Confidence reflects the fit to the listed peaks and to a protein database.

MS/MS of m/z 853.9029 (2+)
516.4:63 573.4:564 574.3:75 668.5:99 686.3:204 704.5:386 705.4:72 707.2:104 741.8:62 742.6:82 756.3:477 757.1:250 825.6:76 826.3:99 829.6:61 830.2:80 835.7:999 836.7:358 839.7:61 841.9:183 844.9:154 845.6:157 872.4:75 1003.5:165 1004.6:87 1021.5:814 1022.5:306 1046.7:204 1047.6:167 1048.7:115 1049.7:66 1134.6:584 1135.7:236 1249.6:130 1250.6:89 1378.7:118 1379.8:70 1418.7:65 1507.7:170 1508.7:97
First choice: AKEEDIWMMGNINR - 99%
Mods: none
Formula: C72H115N21O23S2
Calculated mass: 1705.7916 Da
Error: -0.2 ppm
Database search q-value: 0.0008
Source protein: 18S rRNA aminocarboxypropyltransferase (TSR3, Q12094)
Protein's organism: Saccharomyces cerevisiae
Measured neutral mass: 1705.791 Da
Assignments:
516.4 63 y4
573.4 564 y5
574.3 75 y5 M+1
668.5 99 b6-18
686.3 204 b6
704.5 386 y6
705.4 72 y6 M+1
707.2 104 unassigned
741.8 62 unassigned
742.6 82 unassigned
756.3 477 unassigned
757.1 250 unassigned
825.6 76 unassigned
826.3 99 unassigned
829.6 61 unassigned
830.2 80 unassigned
835.7 999 y7
836.7 358 y7 M+1
839.7 61 unassigned
841.9 183 unassigned
844.9 154 p-18^2
845.6 157 unassigned
872.4 75 b7
1003.5 165 b8
1004.6 87 b8 M+1
1021.5 814 y8
1022.5 306 y8 M+1
1046.7 204 unassigned
1047.6 167 unassigned
1048.7 115 unassigned
1049.7 66 unassigned
1134.6 584 y9
1135.7 236 y9 M+1
1249.6 130 y10
1250.6 89 y10 M+1
1378.7 118 y11
1379.8 70 y11 M+1
1418.7 65 b12
1507.7 170 y12
1508.7 97 y12 M+1

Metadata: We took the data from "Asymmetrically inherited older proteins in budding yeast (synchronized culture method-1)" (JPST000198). Source species: Saccharomyces cerevisiae. Conditions of this sample: material: daughter cells; treatment: alpha-factor synchronization; time: one cell cycle after G1 release; fraction: fraction 5. The proteins underwent trypsin digestion. Data acquired on LTQ Orbitrap. Expect fragment mass errors of up to 0.5 m/z.